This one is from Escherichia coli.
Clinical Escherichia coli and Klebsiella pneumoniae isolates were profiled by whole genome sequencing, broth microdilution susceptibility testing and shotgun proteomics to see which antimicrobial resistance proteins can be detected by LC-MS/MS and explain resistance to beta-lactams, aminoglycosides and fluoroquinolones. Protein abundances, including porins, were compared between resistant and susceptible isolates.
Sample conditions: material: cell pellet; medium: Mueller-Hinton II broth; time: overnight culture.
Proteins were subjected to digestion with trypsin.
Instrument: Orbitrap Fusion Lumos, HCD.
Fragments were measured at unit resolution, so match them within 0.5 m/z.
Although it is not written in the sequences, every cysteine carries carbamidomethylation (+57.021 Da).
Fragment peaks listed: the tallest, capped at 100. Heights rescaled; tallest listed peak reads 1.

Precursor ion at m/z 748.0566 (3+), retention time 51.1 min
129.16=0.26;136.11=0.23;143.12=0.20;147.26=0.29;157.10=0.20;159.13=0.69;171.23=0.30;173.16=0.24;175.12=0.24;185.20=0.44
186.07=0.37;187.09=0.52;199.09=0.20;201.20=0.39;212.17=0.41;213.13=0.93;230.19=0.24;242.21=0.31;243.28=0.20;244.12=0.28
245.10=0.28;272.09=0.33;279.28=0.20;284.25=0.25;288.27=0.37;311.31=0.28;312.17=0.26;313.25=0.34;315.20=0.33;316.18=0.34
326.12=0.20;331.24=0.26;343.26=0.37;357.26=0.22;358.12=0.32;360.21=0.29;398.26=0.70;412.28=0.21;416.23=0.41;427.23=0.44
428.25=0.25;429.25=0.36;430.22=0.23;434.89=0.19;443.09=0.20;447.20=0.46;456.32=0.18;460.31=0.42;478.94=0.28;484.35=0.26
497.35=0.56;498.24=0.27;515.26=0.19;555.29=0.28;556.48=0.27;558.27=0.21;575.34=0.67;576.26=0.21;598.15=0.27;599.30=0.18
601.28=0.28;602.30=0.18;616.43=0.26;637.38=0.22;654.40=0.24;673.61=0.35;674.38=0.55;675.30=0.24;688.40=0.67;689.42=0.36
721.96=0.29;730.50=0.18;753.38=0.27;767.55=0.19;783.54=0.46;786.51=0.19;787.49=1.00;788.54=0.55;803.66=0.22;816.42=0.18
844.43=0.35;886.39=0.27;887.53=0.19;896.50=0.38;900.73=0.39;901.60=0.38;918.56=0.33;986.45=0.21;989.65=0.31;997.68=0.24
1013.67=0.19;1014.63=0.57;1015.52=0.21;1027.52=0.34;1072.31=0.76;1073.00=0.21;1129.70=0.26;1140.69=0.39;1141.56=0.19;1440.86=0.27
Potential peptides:
1. SVQTVTGQPDVDQVVLDEAIK isolated at M+1 (85%)
Monoisotopic mass: 2240.1536 Da | Intensity explained: 33% | Cleavages seen: 14 of 20 | Source protein: Probable L,D-transpeptidase YbiS (ybiS, P0AAY0) | Species: Escherichia coli | Stretches of unproven order: S1-V2, G7-Q8, P9-V11, Q13-V14, A19-I20
Peak identities:
  129.16 y1-H2O
  147.26 y1
  159.13 a2
  187.09 b2
  242.21 y2-H2O
  288.27 y5²⁺
  313.25 y3-H2O
  315.20 b3
  331.24 y3
  398.26 b4-H2O
  416.23 b4
  460.31 y4
  497.35 b5-H2O
  515.26 b5
  558.27 y5-NH3
  575.34 y5
  576.26 y5 iso1
  616.43 b6
  688.40 y6
  689.42 y6 iso1
  787.49 y7
  788.54 y7 iso1
  1014.63 y9
  1015.52 y9 iso1
  1129.70 y10
  1440.86 y13